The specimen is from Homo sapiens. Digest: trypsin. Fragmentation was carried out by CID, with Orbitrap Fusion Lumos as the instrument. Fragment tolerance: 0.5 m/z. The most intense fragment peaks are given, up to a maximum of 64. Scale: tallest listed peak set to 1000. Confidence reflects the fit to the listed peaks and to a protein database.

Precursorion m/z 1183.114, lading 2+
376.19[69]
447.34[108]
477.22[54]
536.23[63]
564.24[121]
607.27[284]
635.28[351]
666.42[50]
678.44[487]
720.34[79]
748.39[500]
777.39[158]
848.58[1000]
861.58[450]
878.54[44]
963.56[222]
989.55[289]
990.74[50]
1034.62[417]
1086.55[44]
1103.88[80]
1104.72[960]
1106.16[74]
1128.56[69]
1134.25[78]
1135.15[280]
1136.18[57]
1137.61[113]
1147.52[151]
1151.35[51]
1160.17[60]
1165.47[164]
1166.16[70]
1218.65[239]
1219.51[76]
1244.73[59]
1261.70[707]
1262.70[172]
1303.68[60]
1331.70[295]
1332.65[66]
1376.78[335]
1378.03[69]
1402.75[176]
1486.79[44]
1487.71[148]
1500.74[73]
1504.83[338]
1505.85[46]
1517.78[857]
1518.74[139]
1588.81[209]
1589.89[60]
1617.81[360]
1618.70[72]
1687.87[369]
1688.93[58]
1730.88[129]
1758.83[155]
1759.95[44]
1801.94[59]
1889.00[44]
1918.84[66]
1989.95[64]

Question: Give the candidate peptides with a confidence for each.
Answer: [TMT6plex]-SC[Carbamidomethyl]SALLQDNIADAVAC[Carbamidomethyl]AK[TMT6plex], high

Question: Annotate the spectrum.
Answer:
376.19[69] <y1>
447.34[108] <y2>
477.22[54] <b2>
536.23[63] <a3>
564.24[121] <b3>
607.27[284] <y3>
635.28[351] <b4>
666.42[50] <n/a>
678.44[487] <y4>
720.34[79] <a5>
748.39[500] <b5>
777.39[158] <y5>
848.58[1000] <y6>
861.58[450] <b6>
878.54[44] <n/a>
963.56[222] <y7>
989.55[289] <b7>
990.74[50] <b7 iso1>
1034.62[417] <y8>
1086.55[44] <b8-H2O>
1103.88[80] <n/a>
1104.72[960] <b8>
1106.16[74] <n/a>
1128.56[69] <n/a>
1134.25[78] <n/a>
1135.15[280] <n/a>
1136.18[57] <n/a>
1137.61[113] <n/a>
1147.52[151] <y9>
1151.35[51] <n/a>
1160.17[60] <n/a>
1165.47[164] <n/a>
1166.16[70] <n/a>
1218.65[239] <b9>
1219.51[76] <b9 iso1>
1244.73[59] <y10-NH3>
1261.70[707] <y10>
1262.70[172] <y10 iso1>
1303.68[60] <a10>
1331.70[295] <b10>
1332.65[66] <b10 iso1>
1376.78[335] <y11>
1378.03[69] <n/a>
1402.75[176] <b11>
1486.79[44] <y12-H2O>
1487.71[148] <y12-NH3>
1500.74[73] <b12-NH3>
1504.83[338] <y12>
1505.85[46] <y12 iso1>
1517.78[857] <b12>
1518.74[139] <b12 iso1>
1588.81[209] <b13>
1589.89[60] <b13 iso1>
1617.81[360] <y13>
1618.70[72] <y13 iso1>
1687.87[369] <b14>
1688.93[58] <b14 iso1>
1730.88[129] <y14>
1758.83[155] <b15>
1759.95[44] <b15 iso1>
1801.94[59] <y15>
1889.00[44] <y16>
1918.84[66] <b16>
1989.95[64] <b17>